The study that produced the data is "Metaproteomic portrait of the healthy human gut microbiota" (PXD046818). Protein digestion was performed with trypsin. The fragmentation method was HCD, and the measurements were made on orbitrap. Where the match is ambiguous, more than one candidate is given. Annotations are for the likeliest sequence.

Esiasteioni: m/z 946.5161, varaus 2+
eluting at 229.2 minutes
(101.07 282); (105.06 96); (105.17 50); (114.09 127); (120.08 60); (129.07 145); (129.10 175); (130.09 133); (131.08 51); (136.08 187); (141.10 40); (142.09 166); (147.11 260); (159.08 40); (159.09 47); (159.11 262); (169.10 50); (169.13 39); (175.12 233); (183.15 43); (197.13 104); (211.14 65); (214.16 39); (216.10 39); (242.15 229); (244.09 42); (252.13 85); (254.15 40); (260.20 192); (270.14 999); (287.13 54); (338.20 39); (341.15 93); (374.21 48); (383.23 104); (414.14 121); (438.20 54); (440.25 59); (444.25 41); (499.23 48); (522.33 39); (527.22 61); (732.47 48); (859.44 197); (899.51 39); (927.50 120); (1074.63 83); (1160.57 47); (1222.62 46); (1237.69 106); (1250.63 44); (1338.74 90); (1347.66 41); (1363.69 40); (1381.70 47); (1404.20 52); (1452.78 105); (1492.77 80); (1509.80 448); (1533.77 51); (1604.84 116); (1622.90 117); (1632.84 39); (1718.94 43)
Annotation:
- 147.11: y1 +K
- 260.20: y2 +L
- 522.33: y4 +YV
- 732.47: y6 +PI
- 1074.63: y9 +EGR
- 1237.69: y10 +Y
- 1338.74: y11 +T
- 1452.78: y12 +N
- 1509.80: y13 +G
- 1622.90: y14 +I
- 142.09: b1 +[+27.9949]-I
- 270.14: b2 +Q
- 383.23: b3 +I
- 440.25: b4 +G
- 1160.57: b10
- 1533.77: b13 +PIY
- 1632.84: b14 +V
- 129.10: y1-H2O
- 130.09: y1-NH3
- 1492.77: y13-NH3
- 252.13: b2-H2O
- 114.09: a1
- 242.15: a2
- 1604.84: a14
- 183.15: int. PI-CO
- 211.14: int. PI
- 216.10: int. NT
- 374.21: int. PIY
- 101.07: imm(Q)
- 136.08: imm(Y)
Peptide matches:
1. [+27.9949]-IQIGNTYEGRPIYVLK - 0.85
PTMs: formylation on the N-terminus
Chemical formula: C87H138N22O25
Error: -1.4 ppm
Intensity explained: 64%
Bond coverage: 12 of 15
Observed mass: 1891.018 Da
Stretches of unproven order: E8-R10, P11-I12